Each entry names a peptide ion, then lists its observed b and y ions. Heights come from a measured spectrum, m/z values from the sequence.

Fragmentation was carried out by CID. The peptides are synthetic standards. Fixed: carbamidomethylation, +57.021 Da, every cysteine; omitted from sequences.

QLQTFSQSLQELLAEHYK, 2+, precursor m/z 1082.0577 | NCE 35
310.176, 4.0 "y2"; 447.235, 36.0 "y3"; 471.256, 4.0 "b4"; 565.796, 4.0 "y9²⁺";
576.278, 36.0 "y4"; 618.325, 16.0 "b5"; 647.315, 100.0 "y5"; 705.357, 12.0 "b6";
760.399, 52.0 "y6"; 773.399, 16.0 "y13²⁺"; 833.415, 12.0 "b7"; 846.933, 24.0 "y14²⁺";
873.483, 36.0 "y7"; 897.457, 32.0 "y15²⁺"; 920.447, 8.0 "b8"; 927.473, 4.0 "b16²⁺";
961.486, 32.0 "y16²⁺"; 1002.525, 60.0 "y8"; 1009.005, 36.0 "b17²⁺"; 1018.028, 60.0 "y17²⁺";
1033.531, 32.0 "b9"; 1130.584, 64.0 "y9"; 1161.590, 16.0 "b10"; 1243.668, 36.0 "y10";
1290.632, 12.0 "b11"; 1330.700, 100.0 "y11"; 1403.717, 16.0 "b12"; 1458.759, 24.0 "y12";
1516.801, 12.0 "b13"; 1545.791, 100.0 "y13"; 1692.859, 20.0 "y14"; 1716.880, 16.0 "b15";
1793.907, 28.0 "y15"

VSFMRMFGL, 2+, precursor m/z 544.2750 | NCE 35
187.108, 19.4 "b2"; 189.123, 16.1 "y2"; 312.170, 6.5 "y5²⁺"; 334.176, 12.9 "b3";
336.192, 19.4 "y3"; 376.683, 6.5 "b6²⁺"; 377.691, 6.5 "y6²⁺"; 450.217, 32.3 "b7²⁺";
451.225, 100.0 "y7²⁺"; 465.217, 67.7 "b4"; 467.232, 67.7 "y4"; 478.728, 74.2 "b8²⁺";
494.741, 45.2 "y8²⁺"; 621.318, 16.1 "b5"; 623.333, 29.0 "y5"; 752.358, 32.3 "b6";
754.374, 29.0 "y6"; 899.427, 61.3 "b7"; 901.442, 77.4 "y7"; 956.448, 12.9 "b8";
988.474, 19.4 "y8"

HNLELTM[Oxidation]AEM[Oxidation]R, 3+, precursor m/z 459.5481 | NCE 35
175.119, 5.0 "y1"; 183.100, 5.0 "b3²⁺"; 261.621, 8.3 "y4²⁺"; 304.164, 5.0 "b5²⁺";
322.154, 15.0 "y2"; 335.138, 60.0 "y5²⁺"; 354.687, 46.7 "b6²⁺"; 365.193, 1.7 "b3";
385.662, 53.3 "y6²⁺"; 428.205, 18.3 "b7²⁺"; 442.204, 25.0 "y7²⁺"; 451.197, 51.7 "y3";
494.236, 16.7 "b4"; 522.234, 100.0 "y4"; 528.245, 8.3 "b9²⁺"; 601.763, 6.7 "b10²⁺";
607.320, 50.0 "b5"; 620.289, 1.7 "y10²⁺"; 669.269, 45.0 "y5"; 708.367, 26.7 "b6";
770.317, 6.7 "y6"; 855.403, 6.7 "b7"; 926.440, 1.7 "b8"

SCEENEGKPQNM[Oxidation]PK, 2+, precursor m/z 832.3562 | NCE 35
248.070, 2.0 "b2"; 377.113, 1.0 "b3"; 391.201, 1.0 "y3"; 429.729, 4.0 "y7²⁺";
505.244, 3.0 "y4"; 506.155, 2.0 "b4"; 522.761, 1.0 "y9²⁺"; 633.302, 2.0 "y5";
708.825, 2.0 "y12²⁺"; 710.777, 1.0 "b12²⁺"; 730.355, 100.0 "y6"; 806.262, 2.0 "b7";
934.357, 38.0 "b8"; 1158.557, 1.0 "y10"; 1159.468, 4.0 "b10"; 1420.547, 4.0 "b12"